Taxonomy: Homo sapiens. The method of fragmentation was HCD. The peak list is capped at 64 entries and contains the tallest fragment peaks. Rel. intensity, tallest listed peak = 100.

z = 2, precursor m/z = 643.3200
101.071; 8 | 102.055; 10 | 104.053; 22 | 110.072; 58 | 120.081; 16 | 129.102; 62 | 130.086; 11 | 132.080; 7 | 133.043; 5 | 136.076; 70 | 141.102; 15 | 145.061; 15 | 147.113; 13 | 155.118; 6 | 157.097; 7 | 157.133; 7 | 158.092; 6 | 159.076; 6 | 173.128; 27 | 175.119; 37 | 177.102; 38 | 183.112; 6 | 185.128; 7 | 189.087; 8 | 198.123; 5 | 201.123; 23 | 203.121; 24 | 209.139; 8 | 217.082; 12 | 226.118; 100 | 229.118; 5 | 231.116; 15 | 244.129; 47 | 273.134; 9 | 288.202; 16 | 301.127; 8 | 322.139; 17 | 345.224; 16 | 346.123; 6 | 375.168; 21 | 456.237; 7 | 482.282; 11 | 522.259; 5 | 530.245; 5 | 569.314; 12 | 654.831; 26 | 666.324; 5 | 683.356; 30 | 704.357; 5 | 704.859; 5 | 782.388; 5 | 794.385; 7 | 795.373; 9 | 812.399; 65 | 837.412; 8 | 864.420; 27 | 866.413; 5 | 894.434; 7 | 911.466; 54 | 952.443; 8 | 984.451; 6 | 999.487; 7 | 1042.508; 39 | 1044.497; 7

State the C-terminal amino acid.
The residue is arginine (R).

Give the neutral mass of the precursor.
1284.625 Da, obtained as 2 × (m/z − 1.00728).

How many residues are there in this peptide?
A total of 11 residues.

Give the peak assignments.
175.119 → y1+
288.202 → y2+
345.224 → y3+
482.282 → y4+
569.314 → y5+
683.356 → y6+
812.399 → y7+
911.466 → y8+
456.237 → y8++
1042.508 → y9+
145.061 → b1+
244.129 → b2+
375.168 → b3+
158.092 → y1-NH3+
666.324 → y6-NH3+
794.385 → y7-H2O+
795.373 → y7-NH3+
894.434 → y8-NH3+
226.118 → b2-H2O+
201.123 → VE-CO internal
203.121 → VM-CO internal
229.118 → VE internal
231.116 → VM internal
102.055 → imm E
104.053 → imm M
110.072 → imm H

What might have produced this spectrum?
[Carbamyl]-TVMVENSHGLR (confidence 99%)

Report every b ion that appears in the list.
b1, b2 and b3.

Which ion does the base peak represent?
It is b2-H2O+ at m/z 226.118: the first 2 residues (TV), charge 1+ after loss of water.